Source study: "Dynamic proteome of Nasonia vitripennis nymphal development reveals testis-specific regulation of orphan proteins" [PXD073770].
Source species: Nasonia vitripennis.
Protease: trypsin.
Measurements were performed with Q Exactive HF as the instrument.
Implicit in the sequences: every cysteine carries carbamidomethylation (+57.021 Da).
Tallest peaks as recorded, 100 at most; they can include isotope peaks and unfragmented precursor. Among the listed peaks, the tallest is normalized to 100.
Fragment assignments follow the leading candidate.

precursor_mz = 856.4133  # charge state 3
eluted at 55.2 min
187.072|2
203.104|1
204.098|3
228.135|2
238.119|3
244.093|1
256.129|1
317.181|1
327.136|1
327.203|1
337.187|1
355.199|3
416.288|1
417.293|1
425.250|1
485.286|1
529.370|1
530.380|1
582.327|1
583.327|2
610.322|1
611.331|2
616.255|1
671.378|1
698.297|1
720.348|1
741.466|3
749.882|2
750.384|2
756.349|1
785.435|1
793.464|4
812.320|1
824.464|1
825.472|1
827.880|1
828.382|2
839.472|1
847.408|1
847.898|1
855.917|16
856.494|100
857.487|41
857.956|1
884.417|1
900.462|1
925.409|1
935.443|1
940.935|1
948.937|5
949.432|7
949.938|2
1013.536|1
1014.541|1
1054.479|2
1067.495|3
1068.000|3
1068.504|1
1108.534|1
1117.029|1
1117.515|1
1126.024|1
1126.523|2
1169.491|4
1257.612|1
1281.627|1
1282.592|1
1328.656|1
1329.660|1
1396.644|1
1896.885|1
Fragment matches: y2 +NA = 204.098, y3 +I = 317.181, y7 = 671.378, b2 +NE = 244.093, b11 = 1281.627, b15^2 = 827.880, b16^2 +I = 884.417, b17 +E = 1896.885, b17^2 = 948.937, b21^2 = 1126.024, y2-NH3 = 187.072, b3-H2O = 327.136, b6-H2O = 720.348, b20-H2O^2 = 1067.495, b21-H2O^2 = 1117.029, b21-NH3^2 = 1117.515, int(PGT-H2O) = 238.119, int(PGT) = 256.129, int(VIN) = 327.203, int(PGTV) = 355.199, int(PGTVIN) = 582.327, b15^2+i = 828.382, b17^2+i = 949.432, b17^2+2i = 949.938, b20-H2O^2+i = 1068.000, b20-H2O^2+2i = 1068.504, b21^2+i = 1126.523
Putative peptide: NETQKHESDVINDSGIEPGTVINA
Estimated probability: 0.90
Modifications: none
Calculated monoisotopic mass: 2566.2147 Da
Bonds covered: 7 of 23
From protein: Pseudouridylate synthase 7 homolog (A0A7M7G4L4)
Organism: Nasonia vitripennis
Observed mass: 2566.218 Da